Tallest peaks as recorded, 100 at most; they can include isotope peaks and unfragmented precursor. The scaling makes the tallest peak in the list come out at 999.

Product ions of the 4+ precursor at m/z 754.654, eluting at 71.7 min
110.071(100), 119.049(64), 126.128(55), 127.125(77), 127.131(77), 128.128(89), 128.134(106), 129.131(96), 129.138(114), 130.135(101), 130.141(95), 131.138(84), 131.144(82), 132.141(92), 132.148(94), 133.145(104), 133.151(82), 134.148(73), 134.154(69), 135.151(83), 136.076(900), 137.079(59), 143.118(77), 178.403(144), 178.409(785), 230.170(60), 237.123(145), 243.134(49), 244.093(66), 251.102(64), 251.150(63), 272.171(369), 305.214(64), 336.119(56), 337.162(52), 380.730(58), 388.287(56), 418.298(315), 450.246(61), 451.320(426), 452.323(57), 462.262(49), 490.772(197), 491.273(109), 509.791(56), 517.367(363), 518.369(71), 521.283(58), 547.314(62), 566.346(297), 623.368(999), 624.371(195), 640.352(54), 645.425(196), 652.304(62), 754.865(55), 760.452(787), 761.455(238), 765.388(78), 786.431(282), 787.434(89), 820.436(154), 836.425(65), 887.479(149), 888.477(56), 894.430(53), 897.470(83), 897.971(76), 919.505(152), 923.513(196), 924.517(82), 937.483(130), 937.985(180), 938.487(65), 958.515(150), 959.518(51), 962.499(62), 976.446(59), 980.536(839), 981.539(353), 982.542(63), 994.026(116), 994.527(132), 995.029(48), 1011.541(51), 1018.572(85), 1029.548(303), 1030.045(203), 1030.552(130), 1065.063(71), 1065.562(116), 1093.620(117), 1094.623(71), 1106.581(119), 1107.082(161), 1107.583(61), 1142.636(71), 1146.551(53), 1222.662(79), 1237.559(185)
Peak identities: 451.320 = y_1 +K(tmtpro) | 566.346 = y_2 +D | 623.368 = y_3 +G | 786.431 = y_4 +Y | 887.479 = y_5 +T | 958.515 = y_6 +A | 1029.548 = y_7 +A | 1142.636 = y_8 +L | 640.352 = y_9^2 +H | 897.470 = y_14^2 | 418.298 = b_1 +(tmtpro)-L | 517.367 = b_2 +V | 645.425 = b_3 +Q | 760.452 = b_4 +D | 923.513 = b_5 +Y | 980.536 = b_6 +G | 1093.620 = b_7 +L | 1222.662 = b_8 +E | 937.483 = b_14^2 | 994.026 = b_15^2 +L | 1065.063 = b_17^2 +AA | 1011.541 = y_7-18 | 1106.581 = b_18-18^2 | 243.134 = int(LE) | 244.093 = int(QD) | 251.150 = int(HL) | 336.119 = int(DYG) | 337.162 = int(AQH) | 450.246 = int(AQHL) | 110.071 = H immonium | 136.076 = Y immonium | 305.214 = cleaved tag | 126.128 = tag reporter | 127.125 = tag reporter | 127.131 = tag reporter | 128.128 = tag reporter | 128.134 = tag reporter | 129.131 = tag reporter | 129.138 = tag reporter | 130.135 = tag reporter | 130.141 = tag reporter | 131.138 = tag reporter | 131.144 = tag reporter | 132.141 = tag reporter | 132.148 = tag reporter | 133.145 = tag reporter | 133.151 = tag reporter | 134.148 = tag reporter | 134.154 = tag reporter | 135.151 = tag reporter | 137.079 = Y immonium M+1 | 452.323 = y_1 M+1 | 518.369 = b_2 M+1 | 624.371 = y_3 M+1 | 761.455 = b_4 M+1 | 787.434 = y_4 M+1 | 888.477 = y_5 M+1 | 897.971 = y_14^2 M+1 | 924.517 = b_5 M+1 | 937.985 = b_14^2 M+1 | 938.487 = b_14^2 M+2 | 959.518 = y_6 M+1 | 981.539 = b_6 M+1 | 982.542 = b_6 M+2 | 994.527 = b_15^2 M+1 | 995.029 = b_15^2 M+2 | 1030.552 = y_7 M+1 | 1065.562 = b_17^2 M+1 | 1094.623 = b_7 M+1 | 1107.082 = b_18-18^2 M+1 | 1107.583 = b_18-18^2 M+2
Putative IDs: {"(tmtpro)-LVQDYGLESEVAQHLAATYGDK(tmtpro)": 0.99}
Monoisotopic mass: 3014.5846 Da
Explained intensity: 76%
Backbone bonds with an ion: 17 of 21
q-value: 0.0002
Protein match: Glycerol-3-phosphate dehydrogenase, mitochondrial (GPD2, P43304)
Protein positions: 483-504
Organism: Homo sapiens
Observed mass: 3014.587 Da
Stretches of unproven order: S9-Q13

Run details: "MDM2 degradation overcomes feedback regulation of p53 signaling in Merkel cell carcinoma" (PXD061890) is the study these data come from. Organism of origin: Homo sapiens. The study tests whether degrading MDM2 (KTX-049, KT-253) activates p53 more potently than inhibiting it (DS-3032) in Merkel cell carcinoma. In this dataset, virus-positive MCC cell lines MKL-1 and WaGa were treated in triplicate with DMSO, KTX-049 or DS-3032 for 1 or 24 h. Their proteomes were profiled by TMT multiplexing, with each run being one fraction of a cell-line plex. Protease: trypsin. Spectra from Orbitrap Fusion Lumos, fragmentation method HCD.